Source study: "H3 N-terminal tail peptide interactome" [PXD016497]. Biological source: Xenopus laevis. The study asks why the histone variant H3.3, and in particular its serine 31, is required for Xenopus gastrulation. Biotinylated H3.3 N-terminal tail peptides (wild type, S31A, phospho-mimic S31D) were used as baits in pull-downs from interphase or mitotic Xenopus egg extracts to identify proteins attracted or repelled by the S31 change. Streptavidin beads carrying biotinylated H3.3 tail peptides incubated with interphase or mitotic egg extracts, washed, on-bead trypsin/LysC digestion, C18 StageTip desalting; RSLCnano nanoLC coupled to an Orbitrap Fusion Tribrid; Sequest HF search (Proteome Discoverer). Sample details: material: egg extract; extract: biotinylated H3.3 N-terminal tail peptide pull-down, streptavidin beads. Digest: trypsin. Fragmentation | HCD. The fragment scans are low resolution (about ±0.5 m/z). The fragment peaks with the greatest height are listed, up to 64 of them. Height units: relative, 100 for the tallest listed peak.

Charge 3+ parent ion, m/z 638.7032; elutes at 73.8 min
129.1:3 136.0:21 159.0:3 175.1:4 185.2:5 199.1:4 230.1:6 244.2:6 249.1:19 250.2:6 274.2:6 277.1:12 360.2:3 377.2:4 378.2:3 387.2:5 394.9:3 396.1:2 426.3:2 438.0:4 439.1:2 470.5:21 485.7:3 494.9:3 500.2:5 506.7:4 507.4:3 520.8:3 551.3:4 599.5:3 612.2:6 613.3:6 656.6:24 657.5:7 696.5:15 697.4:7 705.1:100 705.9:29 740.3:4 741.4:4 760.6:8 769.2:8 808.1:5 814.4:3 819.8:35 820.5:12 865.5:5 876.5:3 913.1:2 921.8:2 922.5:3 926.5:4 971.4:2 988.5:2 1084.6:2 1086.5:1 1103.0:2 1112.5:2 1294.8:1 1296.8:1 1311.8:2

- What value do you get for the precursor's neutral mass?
  Neutral mass: 1913.088 Da; formula: (m/z − 1.00728) × 3.

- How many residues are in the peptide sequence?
  The peptide is 16 residues long.

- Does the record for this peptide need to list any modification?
  No, none.

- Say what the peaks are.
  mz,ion
175.1,y1
988.5,y8
494.9,y8++
551.3,y9++
1311.8,y11
656.6,y11++
705.1,y12++
470.5,y12+++
769.2,y13++
819.8,y14++
277.1,b2
926.5,b8
360.2,b3-H2O
249.1,a2
136.0,Y immonium

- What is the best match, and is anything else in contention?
  * YLTQPPIILNSVRFPR (99%)

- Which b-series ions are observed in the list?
  b2 and b8.